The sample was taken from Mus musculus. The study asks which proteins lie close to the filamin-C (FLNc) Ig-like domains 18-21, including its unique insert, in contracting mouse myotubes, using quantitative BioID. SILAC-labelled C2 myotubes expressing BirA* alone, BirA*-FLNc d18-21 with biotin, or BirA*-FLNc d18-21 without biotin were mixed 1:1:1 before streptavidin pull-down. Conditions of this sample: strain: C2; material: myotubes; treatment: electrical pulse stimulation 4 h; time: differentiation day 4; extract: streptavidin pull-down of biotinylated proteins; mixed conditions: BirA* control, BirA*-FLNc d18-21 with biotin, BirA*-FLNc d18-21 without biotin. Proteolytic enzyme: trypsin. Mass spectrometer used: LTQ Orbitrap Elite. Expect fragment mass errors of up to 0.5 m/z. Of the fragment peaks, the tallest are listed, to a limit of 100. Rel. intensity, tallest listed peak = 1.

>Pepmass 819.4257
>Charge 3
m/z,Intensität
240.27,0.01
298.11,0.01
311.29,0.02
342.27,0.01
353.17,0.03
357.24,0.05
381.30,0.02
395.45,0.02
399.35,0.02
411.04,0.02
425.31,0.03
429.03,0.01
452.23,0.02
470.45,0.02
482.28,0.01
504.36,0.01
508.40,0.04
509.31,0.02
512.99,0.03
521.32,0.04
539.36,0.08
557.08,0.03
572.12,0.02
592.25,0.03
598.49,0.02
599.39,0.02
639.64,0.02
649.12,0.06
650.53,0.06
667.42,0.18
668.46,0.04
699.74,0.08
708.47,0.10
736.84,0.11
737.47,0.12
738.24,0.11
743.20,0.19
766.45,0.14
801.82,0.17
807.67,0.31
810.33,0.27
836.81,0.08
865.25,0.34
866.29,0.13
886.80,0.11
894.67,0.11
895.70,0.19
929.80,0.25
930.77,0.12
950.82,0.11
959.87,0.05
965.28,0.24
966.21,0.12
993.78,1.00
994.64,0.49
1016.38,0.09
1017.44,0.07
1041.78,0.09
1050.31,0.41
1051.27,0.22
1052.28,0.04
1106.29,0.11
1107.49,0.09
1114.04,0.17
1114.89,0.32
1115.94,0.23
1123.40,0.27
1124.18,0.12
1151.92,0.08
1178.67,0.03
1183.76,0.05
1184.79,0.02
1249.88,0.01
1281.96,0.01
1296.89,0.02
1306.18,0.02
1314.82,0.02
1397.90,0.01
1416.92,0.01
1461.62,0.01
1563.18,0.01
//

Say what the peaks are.
- 311.29: y3+
- 425.31: y4+
- 539.36: y5+
- 667.42: y6+
- 766.45: y7+
- 894.67: y8+
- 1041.78: y9+
- 807.67: b7+
- 993.78: b9+
- 1314.82: b12+
- 708.47: b13++
- 895.70: b16++
- 959.87: b17++
- 1016.38: b18++
- 1123.40: b20++
- 1151.92: b21++
- 1296.89: b12-H2O+
- 649.12: b12-H2O++
- 886.80: b16-H2O++
- 950.82: b17-H2O++
- 668.46: y6+ 13C
- 994.64: b9+ 13C

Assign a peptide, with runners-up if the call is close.
* ILSVEK[Label:13C(6)15N(2)]EDAGTYTFQVQNNVGK[Label:13C(6)15N(2)] 99%

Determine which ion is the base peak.
The peak at m/z 993.78 is the ion b9+, which here means the first 9 residues (ILSVEKEDA), charge 1+.

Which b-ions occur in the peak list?
b7, b9, b12, b13, b16, b17, b18, b20 and b21.

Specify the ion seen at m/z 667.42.
m/z 667.42 corresponds to y6+, i.e. the last 6 residues (QNNVGK), charge 1+.

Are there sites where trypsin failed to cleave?
No, none.